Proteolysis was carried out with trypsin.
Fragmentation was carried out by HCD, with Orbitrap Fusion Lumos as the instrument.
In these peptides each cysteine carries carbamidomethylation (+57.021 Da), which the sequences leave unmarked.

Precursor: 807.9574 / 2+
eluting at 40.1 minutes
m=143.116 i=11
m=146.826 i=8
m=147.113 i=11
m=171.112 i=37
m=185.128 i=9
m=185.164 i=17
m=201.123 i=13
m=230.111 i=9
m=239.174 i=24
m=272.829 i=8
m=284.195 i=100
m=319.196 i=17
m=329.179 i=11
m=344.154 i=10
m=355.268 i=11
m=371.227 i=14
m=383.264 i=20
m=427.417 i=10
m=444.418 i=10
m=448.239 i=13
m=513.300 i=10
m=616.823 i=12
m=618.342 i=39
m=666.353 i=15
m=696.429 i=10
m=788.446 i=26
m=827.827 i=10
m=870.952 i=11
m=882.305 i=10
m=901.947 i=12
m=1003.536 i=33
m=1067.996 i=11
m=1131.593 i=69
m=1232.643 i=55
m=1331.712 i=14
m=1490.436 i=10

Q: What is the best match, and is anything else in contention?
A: VAIVTGANTGLGLETAK
Confidence: high, 99%

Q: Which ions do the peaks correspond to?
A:
  143.116 a2
  147.113 y1
  171.112 b2
  185.128 internal AI
  201.123 y2-NH3
  230.111 internal TGA
  284.195 b3
  319.196 y3
  329.179 internal VTGA
  344.154 internal TGAN
  355.268 a4
  371.227 internal IVTG
  383.264 b4
  448.239 y4
  616.823 y13++
  618.342 y6
  666.353 y14++
  788.446 y8
  1003.536 y10
  1131.593 y12
  1232.643 y13
  1331.712 y14

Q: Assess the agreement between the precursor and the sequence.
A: The calculated m/z is 807.9567, so the error is +0.9 ppm.